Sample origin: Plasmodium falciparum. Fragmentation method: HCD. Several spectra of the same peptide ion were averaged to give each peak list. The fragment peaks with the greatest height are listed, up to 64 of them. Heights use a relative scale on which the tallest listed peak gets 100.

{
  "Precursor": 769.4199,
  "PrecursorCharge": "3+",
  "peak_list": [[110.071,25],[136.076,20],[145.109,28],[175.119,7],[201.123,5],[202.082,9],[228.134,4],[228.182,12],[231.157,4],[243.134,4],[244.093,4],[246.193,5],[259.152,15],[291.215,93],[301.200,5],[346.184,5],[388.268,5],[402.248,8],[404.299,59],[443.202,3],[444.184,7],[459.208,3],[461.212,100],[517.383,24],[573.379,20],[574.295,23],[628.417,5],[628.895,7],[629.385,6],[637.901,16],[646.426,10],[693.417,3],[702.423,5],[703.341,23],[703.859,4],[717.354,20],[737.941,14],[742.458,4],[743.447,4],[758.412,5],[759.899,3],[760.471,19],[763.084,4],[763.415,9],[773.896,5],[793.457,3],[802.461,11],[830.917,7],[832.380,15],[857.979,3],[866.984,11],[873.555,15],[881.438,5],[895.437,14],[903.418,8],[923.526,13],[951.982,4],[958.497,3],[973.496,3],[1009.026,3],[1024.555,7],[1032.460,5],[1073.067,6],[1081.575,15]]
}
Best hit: (itraq4)-NSDIEEAEEK(itraq4)LNEILK(itraq4)
Confidence in the match: 99%
Modifications: an iTRAQ 4-plex tag on the N-terminus, an iTRAQ 4-plex tag on K10 and an iTRAQ 4-plex tag on K16
Formula: C91[13C]9H168N23[15N]3O35
Calculated mass: 2305.2378 Da
Share of listed intensity explained: 81%
Bonds covered: 15 of 15
Annotation: whole tag = 145.109, LN internal = 228.134, a(1) = 231.157, IE internal = 243.134, NE internal = 244.093, b(1) = 259.152, y(1) = 291.215, b(2) = 346.184, EK(itraq4) internal = 402.248, y(2) = 404.299, b(3)-H2O = 443.202, b(3)-NH3 = 444.184, b(3) = 461.212, y(3) = 517.383, y(7)++ = 573.379, b(4) = 574.295, y(4)-H2O = 628.417, y(8)-H2O++ = 628.895, y(8)++ = 637.901, y(4) = 646.426, y(9)-H2O++ = 693.417, y(9)++ = 702.423, b(5) = 703.341, b(10)++ = 717.354, y(10)++ = 737.941, y(5)-H2O = 742.458, y(5)-NH3 = 743.447, y(5) = 760.471, parent-H2O+++ = 763.415, b(11)++ = 773.896, y(11)-H2O++ = 793.457, y(11)++ = 802.461, b(12)++ = 830.917, b(6) = 832.380, y(12)-H2O++ = 857.979, y(12)++ = 866.984, y(6) = 873.555, b(13)++ = 895.437, b(7) = 903.418, y(13)++ = 923.526, b(14)++ = 951.982, y(15)++ = 1024.555, b(8) = 1032.460